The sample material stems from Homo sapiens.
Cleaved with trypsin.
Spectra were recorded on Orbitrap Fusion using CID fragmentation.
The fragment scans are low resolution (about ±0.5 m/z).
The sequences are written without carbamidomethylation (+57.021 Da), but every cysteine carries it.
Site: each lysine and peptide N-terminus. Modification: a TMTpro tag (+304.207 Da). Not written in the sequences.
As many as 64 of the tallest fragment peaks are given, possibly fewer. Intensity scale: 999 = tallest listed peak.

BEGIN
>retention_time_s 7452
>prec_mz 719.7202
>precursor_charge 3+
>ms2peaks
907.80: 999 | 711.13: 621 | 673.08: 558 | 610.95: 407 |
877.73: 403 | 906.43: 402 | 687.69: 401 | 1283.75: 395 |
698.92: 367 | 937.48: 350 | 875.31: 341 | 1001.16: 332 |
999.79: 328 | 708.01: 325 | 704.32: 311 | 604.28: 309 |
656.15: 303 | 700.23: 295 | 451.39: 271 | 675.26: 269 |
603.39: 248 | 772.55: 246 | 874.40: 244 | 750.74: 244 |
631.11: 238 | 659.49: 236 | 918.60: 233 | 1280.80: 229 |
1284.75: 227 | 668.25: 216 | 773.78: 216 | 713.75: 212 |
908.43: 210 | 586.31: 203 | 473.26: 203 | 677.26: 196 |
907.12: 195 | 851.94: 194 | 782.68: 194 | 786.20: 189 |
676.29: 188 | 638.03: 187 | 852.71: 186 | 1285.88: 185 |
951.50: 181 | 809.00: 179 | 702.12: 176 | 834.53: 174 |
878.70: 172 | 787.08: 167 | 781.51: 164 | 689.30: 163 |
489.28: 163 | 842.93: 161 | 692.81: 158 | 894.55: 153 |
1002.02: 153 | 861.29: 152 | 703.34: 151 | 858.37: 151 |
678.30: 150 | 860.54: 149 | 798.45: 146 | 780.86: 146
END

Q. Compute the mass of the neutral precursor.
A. The calculation (m/z − 1.00728) × 3 returns 2156.139 Da.

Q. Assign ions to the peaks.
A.
| m/z | ion |
|---|---|
| 473.26 | y4 |
| 586.31 | y5 |
| 610.95 | y10++ |
| 668.25 | y11++ |
| 675.26 | b4 |
| 713.75 | parent-H2O+++ |
| 798.45 | y13++ |
| 842.93 | b12++ |
| 860.54 | y7 |
| 937.48 | b6 |

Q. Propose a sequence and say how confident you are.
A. ASVLFDTMQHHLALNR
Certainty: 95%

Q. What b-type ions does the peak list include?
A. b4, b6 and b12.

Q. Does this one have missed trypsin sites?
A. No missed cleavages.

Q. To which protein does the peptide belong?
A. Microtubule-associated protein 1B (MAP1B, P46821), residues 1834 to 1849.

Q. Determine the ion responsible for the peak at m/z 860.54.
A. m/z 860.54 represents y7, namely the last 7 residues (HHLALNR), charge 1+.